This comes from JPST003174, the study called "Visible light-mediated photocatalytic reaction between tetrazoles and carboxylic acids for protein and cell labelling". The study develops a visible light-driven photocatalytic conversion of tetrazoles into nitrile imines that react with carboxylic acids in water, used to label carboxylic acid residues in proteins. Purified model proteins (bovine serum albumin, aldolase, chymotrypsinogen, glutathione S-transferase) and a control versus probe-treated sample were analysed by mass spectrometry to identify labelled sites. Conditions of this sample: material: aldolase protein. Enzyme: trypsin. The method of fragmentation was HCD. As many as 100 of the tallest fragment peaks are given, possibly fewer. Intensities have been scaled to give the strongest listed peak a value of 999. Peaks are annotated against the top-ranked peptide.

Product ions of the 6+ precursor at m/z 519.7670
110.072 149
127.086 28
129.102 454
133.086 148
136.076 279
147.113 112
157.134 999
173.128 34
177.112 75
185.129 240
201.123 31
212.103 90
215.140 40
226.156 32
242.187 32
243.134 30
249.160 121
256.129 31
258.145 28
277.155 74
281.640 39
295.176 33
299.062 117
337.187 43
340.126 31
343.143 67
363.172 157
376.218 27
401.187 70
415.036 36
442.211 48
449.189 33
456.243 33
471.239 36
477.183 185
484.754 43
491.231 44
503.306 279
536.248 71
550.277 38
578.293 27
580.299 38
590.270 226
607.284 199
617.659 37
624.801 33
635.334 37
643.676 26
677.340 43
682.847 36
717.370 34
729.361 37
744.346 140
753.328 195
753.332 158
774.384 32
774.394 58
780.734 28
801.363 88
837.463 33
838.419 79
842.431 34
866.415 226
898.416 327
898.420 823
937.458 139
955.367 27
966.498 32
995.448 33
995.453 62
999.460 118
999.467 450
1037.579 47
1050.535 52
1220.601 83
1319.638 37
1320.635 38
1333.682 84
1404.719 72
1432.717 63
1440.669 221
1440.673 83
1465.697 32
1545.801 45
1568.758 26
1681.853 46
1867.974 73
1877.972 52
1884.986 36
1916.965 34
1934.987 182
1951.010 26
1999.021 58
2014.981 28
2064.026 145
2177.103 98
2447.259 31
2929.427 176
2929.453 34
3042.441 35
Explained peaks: [(147.11, "y1 +K"), (376.22, "y3 +TQ"), (536.25, "y4 +C[Carbamidomethyl]"), (607.28, "y5 +A"), (744.35, "y6 +H"), (801.36, "y7 +G"), (401.19, "y7(2+)"), (898.42, "y8 +P"), (999.47, "y9 +T"), (1440.67, "y13"), (1568.76, "y14 +K"), (1681.85, "y15 +L"), (1877.97, "y17 +T[Dehydrated]L"), (1934.99, "y18 +G"), (2064.03, "y19 +E"), (2177.10, "y20 +L"), (780.73, "y21(3+) +Y"), (2929.45, "y26"), (185.13, "b2 +AL"), (774.39, "b7"), (937.46, "b8 +Y"), (1050.54, "b9 +L"), (1319.64, "b12 +EGT[Dehydrated]"), (1432.72, "b13 +L"), (1545.80, "b14 +L"), (837.46, "b15(2+) +K"), (1884.99, "b17 +PN"), (129.10, "y1-H2O"), (258.15, "y2-NH3"), (491.23, "y9-H2O(2+)"), (1916.97, "y18-H2O"), (1867.97, "b17-NH3"), (1999.02, "b18-NH3"), (157.13, "a2"), (1404.72, "a13"), (173.13, "internal-LS-CO"), (201.12, "internal-LS"), (212.10, "internal-PN"), (215.14, "internal-LE-CO"), (226.16, "internal-KP"), (242.19, "internal-LK"), (243.13, "internal-LE"), (249.16, "internal-IY-CO"), (256.13, "internal-TPG"), (277.16, "internal-IY"), (340.13, "internal-SDH"), (343.14, "internal-PNM"), (442.21, "internal-PNMV"), (471.24, "internal-KPNM"), (477.18, "internal-SDHH"), (110.07, "immonium H"), (136.08, "immonium Y"), (1320.64, "b12+i")]
Leading candidate: ALSDHHIYLEGT[Dehydrated]LLKPNMVTPGHAC[Carbamidomethyl]TQK
Estimated confidence: favoured
Observed mass: 3112.558 Da